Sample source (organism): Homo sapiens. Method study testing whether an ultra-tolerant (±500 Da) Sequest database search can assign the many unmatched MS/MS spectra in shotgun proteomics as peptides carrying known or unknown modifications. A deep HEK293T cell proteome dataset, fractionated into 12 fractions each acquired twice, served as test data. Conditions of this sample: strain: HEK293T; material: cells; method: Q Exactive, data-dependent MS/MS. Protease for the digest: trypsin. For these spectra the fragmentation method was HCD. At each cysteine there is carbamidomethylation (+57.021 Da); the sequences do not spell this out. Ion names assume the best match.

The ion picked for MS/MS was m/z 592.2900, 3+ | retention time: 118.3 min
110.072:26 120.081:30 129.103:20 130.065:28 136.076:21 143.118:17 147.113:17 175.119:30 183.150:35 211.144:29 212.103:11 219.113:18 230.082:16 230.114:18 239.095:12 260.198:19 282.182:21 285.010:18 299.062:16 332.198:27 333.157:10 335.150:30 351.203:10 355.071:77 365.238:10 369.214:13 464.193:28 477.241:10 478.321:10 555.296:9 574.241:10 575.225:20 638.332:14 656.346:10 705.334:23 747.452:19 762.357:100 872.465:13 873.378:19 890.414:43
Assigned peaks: 175.119 y1, 335.150 y2, 464.193 y3, 705.334 y5, 762.357 y6, 890.414 y7, 211.144 b2, 282.182 b3, 369.214 b4, 555.296 b5, 656.346 b6, 574.241 y4-H2O, 575.225 y4-NH3, 351.203 b4-H2O, 638.332 b6-H2O, 183.150 a2, 212.103 int TQ-H2O, 230.114 int TQ
What it could be:
#1 PLASWTTQQGIQECR, probability 0.99
Modified residues: only the fixed ones | Molecular formula: C75H119N23O25S | Theoretical neutral mass: 1773.8468 Da | Matched intensity: 50% | Bonds covered: 11 of 14 | Species: Homo sapiens